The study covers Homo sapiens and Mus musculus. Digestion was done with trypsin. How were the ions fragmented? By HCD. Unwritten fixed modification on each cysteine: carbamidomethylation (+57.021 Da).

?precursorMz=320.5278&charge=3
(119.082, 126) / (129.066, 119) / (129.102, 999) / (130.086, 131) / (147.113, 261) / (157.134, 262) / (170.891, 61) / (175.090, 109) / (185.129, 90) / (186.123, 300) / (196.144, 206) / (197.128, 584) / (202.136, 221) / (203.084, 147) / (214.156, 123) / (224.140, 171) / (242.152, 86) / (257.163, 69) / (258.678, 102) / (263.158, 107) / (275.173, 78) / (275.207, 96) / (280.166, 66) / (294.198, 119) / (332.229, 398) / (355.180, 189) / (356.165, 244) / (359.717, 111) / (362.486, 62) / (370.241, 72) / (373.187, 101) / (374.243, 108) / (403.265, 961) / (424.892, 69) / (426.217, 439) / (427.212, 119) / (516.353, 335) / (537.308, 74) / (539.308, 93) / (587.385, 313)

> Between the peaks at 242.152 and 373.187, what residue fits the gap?
Measured gap 131.035 versus residue mass 131.040: a match to methionine (M).

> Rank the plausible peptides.
QLMALAGKK
Chance of being right: 99%

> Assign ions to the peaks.
129.066 -> internal-AG, 129.102 -> y1-H2O, 130.086 -> y1-NH3, 147.113 -> y1, 157.134 -> internal-AL-CO, 175.090 -> internal-MA-CO, 185.129 -> internal-AL, 186.123 -> internal-GK, 202.136 -> y4(2+), 203.084 -> internal-MA, 214.156 -> a2, 224.140 -> b2-H2O, 242.152 -> b2, 257.163 -> internal-AGK, 258.678 -> y5(2+), 275.207 -> y2, 294.198 -> y6(2+), 332.229 -> y3, 355.180 -> b3-H2O, 356.165 -> b3-NH3, 359.717 -> y7(2+), 370.241 -> internal-LAGK, 373.187 -> b3, 403.265 -> y4, 426.217 -> b4-H2O, 516.353 -> y5, 587.385 -> y6

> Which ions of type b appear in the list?
b2 and b3.